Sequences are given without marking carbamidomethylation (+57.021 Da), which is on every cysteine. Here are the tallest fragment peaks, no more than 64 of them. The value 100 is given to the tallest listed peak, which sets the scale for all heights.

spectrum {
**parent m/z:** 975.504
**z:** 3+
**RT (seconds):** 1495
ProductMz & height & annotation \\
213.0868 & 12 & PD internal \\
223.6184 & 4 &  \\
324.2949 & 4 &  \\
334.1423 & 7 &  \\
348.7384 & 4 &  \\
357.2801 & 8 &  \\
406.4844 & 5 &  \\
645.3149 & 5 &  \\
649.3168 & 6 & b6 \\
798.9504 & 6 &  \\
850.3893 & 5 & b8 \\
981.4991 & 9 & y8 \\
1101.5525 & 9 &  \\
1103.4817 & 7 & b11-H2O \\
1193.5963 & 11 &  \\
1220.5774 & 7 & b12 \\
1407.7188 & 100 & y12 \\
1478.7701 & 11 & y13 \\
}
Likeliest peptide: VSSDFISNPSSVIIAPDLTFTLENMVK
Probability correct: 60%
Observed mass: 2923.490 Da

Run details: Recorded for this sample: organism: Helicobacter pylori. Digestion of the proteins employed trypsin.